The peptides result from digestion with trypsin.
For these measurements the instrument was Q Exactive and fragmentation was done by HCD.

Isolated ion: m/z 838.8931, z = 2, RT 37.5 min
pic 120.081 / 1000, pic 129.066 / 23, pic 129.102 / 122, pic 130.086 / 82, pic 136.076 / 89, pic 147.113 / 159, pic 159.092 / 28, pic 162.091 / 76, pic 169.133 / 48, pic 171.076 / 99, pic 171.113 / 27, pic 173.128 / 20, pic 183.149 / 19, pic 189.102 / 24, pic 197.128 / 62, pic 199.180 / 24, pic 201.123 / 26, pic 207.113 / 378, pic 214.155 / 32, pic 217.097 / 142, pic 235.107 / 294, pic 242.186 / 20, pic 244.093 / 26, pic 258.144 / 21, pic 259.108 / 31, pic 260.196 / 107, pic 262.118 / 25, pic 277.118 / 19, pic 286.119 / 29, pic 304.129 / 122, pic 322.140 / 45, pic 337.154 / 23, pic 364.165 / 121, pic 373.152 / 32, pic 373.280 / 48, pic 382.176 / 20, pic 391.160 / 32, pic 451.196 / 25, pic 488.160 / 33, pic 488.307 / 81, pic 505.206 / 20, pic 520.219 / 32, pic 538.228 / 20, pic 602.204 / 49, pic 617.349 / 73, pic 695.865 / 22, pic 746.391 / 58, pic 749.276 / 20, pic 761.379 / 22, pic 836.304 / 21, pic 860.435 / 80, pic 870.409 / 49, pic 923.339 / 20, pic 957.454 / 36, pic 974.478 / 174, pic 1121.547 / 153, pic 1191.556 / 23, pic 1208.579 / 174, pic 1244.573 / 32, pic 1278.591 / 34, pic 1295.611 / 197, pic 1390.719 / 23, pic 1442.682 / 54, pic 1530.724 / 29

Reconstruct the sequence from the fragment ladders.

The precursor ion at m/z 838.8931 carries charge 2+, so its neutral mass is 1675.772 Da.

y ladder as read from the C-terminus, with water plus a proton (19.018) as the base:
y1 147.113: +128.095 = K
y2 260.196: +113.083 = L/I
y3 373.280: +113.084 = L/I
y4 488.307: +115.027 = D
y5 617.349: +129.042 = E
y6 746.391: +129.042 = E
y7 860.435: +114.044 = N
y8 974.478: +114.043 = N
y9 1121.547: +147.069 = F
y10 1208.579: +87.032 = S
y11 1295.611: +87.032 = S
y12 1442.682: +147.071 = F
Between the last y ion and the whole peptide (MH+): 234.10 = maybe A + Y, or F + S, or H + P; order not shown

We read the b series from the N-terminus, starting from a proton (1.007):
b2 235.107: +234.100 = maybe A + Y, or F + S, or H + P; order not shown
b3 382.176: +147.069 = F

What the steps support is [234.100 Da]FSSFNNEEDLLK; they leave the rest open. I and L are not distinguished.

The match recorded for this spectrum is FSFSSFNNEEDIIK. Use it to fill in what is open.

234.100: FS, 234.100 by calculation
Its calculated mass is 1675.773 Da, and the precursor gives 1675.772.

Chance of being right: 99%
Annotated peaks: 120.081: immonium F, 129.102: y1-18, 130.086: y1-17, 147.113: y1, 207.113: a2, 217.097: b2-18, 235.107: b2, 242.186: y2-18, 244.093: int(NE), 260.196: y2, 262.118: int(FN), 304.129: int(SFS-18), 322.140: int(SFS), 364.165: b3-18, 373.280: y3, 382.176: b3, 451.196: b4-18, 488.160: int(NEED), 488.307: y4, 505.206: int(FNNE), 538.228: b5-18, 617.349: y5, 746.391: y6, 860.435: y7, 957.454: y8-17, 974.478: y8, 1121.547: y9, 1191.556: y10-17, 1208.579: y10, 1278.591: y11-17, 1295.611: y11, 1442.682: y12